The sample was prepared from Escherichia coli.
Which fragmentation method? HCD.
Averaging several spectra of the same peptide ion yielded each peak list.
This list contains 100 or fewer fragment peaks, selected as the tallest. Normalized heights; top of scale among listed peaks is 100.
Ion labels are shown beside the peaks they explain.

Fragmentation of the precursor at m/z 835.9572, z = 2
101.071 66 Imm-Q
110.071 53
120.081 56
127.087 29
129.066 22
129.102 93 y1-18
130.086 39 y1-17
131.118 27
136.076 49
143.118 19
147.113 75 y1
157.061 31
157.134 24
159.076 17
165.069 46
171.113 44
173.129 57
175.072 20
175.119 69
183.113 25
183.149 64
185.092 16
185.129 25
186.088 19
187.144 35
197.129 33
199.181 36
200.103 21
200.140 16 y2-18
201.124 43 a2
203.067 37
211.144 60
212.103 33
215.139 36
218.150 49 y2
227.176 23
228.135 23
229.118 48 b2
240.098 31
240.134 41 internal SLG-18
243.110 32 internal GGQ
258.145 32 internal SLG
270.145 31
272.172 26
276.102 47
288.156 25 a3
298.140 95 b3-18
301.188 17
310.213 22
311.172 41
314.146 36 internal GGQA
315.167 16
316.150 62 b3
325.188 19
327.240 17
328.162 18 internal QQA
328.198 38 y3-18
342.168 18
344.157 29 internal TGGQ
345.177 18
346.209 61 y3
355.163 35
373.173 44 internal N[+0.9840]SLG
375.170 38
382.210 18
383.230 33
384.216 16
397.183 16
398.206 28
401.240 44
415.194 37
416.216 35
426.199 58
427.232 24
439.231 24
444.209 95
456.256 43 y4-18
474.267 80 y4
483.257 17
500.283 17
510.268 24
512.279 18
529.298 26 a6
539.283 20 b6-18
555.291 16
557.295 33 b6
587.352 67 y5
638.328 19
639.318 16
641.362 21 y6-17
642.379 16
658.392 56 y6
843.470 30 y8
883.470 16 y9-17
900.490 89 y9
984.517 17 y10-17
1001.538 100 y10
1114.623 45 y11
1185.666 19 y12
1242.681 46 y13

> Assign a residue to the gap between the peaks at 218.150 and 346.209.
The two peaks differ by 128.059; this matches glutamine (Q), residue mass 128.059.

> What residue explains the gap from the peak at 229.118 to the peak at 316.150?
The separation is 87.032, consistent with serine (S) at residue mass 87.032.

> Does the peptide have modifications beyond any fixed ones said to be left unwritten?
Yes. What should be reported: deamidation on N2.

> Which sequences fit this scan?
IN[+0.9840]SLGALTGGQALQQAK
Conf.: firm

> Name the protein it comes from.
Isocitrate lyase (aceA, P0A9G6), residues 66 to 82.

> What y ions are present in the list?
y1, y2, y3, y4, y5, y6, y8, y9, y10, y11, y12 and y13.